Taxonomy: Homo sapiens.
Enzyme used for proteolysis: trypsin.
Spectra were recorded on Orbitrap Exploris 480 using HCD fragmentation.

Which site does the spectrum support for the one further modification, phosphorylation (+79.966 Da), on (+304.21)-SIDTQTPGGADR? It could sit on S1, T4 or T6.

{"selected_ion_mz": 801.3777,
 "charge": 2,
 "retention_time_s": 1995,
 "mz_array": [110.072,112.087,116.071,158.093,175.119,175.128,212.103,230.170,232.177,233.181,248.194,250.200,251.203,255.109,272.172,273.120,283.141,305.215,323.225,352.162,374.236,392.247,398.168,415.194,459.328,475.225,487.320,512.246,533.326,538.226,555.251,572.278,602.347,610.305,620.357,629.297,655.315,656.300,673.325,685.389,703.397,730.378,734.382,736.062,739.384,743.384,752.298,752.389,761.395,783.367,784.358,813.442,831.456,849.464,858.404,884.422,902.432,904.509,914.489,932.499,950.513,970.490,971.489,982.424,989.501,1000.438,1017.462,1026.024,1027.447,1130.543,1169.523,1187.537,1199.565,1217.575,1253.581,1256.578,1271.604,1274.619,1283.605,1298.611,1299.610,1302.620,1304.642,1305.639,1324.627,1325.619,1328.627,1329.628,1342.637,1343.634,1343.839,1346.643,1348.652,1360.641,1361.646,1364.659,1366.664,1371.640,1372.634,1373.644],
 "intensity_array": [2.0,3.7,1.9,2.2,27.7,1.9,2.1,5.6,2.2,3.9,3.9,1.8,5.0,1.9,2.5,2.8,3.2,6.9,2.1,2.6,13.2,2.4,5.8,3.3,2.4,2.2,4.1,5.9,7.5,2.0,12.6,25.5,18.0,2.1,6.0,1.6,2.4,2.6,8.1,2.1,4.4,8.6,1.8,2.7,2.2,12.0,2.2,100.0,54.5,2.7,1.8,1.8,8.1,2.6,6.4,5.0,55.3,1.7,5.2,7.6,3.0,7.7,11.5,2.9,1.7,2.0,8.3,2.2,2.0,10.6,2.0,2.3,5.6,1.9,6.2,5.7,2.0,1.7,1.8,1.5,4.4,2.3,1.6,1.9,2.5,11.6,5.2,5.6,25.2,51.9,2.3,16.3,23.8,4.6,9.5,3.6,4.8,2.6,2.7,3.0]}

There is a fit between y9 at 902.432, y10 at 1017.462 and y11 at 1130.543 and S1, and none between y9 at 902.432, y10 at 1017.462 and y11 at 1130.543 and T4. It is S1, and not T6, that fits y9 at 902.432, y10 at 1017.462 and y11 at 1130.543. Modification site S1, peptide (+304.21)-S(+79.97)IDTQTPGGADR.

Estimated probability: 99%
Fragment ions: 752.389 prec-H3PO4++, 902.432 y9, 175.119 y1, 572.278 y6, 602.347 b3-H3PO4, 555.251 y6-NH3, 1130.543 y11, 1017.462 y10, 673.325 y7, 831.456 b5-H3PO4, 932.499 b6-H3PO4, 305.215 intact tag, 398.168 int PGGAD, 884.422 y9-H2O, 703.397 b4-H3PO4, 487.320 b2-H3PO4, 112.087 immonium R-NH3, 283.141 int PGGA, 273.120 y2-NH3, 783.367 b4-H2O, 656.300 y7-NH3, 655.315 y7-H2O, 475.225 y5, 158.093 y1-NH3, 212.103 int PGG, 1000.438 y10-NH3, 784.358 y8-NH3